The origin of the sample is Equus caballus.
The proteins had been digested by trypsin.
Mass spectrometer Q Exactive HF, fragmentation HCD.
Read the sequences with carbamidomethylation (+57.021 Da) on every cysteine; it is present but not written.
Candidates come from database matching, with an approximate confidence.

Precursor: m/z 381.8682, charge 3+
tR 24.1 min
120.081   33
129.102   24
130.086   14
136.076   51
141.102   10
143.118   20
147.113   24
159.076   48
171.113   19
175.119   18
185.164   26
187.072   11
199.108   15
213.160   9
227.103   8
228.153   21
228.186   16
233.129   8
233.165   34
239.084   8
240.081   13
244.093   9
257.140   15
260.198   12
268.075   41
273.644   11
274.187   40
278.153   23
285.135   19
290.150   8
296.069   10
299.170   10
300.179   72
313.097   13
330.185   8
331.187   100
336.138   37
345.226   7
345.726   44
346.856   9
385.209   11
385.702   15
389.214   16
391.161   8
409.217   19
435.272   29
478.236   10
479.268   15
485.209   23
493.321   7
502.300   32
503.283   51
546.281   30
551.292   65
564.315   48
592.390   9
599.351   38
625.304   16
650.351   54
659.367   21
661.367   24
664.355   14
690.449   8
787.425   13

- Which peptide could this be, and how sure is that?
  #1 DAGLQLHAYR, probability 99%

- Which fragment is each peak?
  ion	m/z
imm Y	136.076
a2	159.076
y1	175.119
b2	187.072
b3	244.093
y4++	273.644
y5++	330.185
y6-NH3++	385.702
y3	409.217
y8++	479.268
y4	546.281
y5	659.367
y6	787.425

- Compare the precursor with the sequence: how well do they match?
  Expected m/z 381.8684; deviation -0.4 ppm.

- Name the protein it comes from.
  Aspartate aminotransferase, mitochondrial (GOT2, P08907), residues 142 to 151.

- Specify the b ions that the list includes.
  b2 and b3.

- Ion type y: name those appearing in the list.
  y1, y3, y4, y5, y6 and y8.